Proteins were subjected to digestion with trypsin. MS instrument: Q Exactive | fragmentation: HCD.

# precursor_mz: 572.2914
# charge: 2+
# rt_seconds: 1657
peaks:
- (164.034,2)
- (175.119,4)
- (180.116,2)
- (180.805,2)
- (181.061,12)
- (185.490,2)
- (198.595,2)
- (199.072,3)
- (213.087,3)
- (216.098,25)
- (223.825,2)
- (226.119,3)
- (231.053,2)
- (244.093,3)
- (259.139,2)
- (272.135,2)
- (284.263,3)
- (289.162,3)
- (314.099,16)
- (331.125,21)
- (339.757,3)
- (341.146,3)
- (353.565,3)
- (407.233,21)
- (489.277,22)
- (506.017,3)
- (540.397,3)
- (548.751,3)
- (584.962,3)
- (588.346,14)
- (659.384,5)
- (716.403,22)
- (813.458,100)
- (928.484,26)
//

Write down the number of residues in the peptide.
The peptide is 12 residues long.

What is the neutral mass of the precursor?
In daltons, 1142.568, from (m/z − 1.00728) × 2.

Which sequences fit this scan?
* SQDPGAVSIGGR: 0.99

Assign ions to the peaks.
y9+	813.458
y10+	928.484
b2+	216.098
y5+	489.277
y8+	716.403
b3+	331.125
y9++	407.233
b3-NH3+	314.099
y6+	588.346
y7+	659.384
y1+	175.119
int QDP	341.146
int QD	244.093
int PGA	226.119
y3+	289.162
int DP	213.087
b2-NH3+	199.072
y3-NH3+	272.135

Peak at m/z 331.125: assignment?
Ion: b3+. m/z: 331.125. Corresponds to the first 3 residues (SQD), charge 1+.

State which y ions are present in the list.
y1, y3, y5, y6, y7, y8, y9 and y10.

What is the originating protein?
Chlorophyllide a reductase subunit Y (THSYN_31100, A0A2K8UIH5), residues 29 to 40.

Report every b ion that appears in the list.
b2 and b3.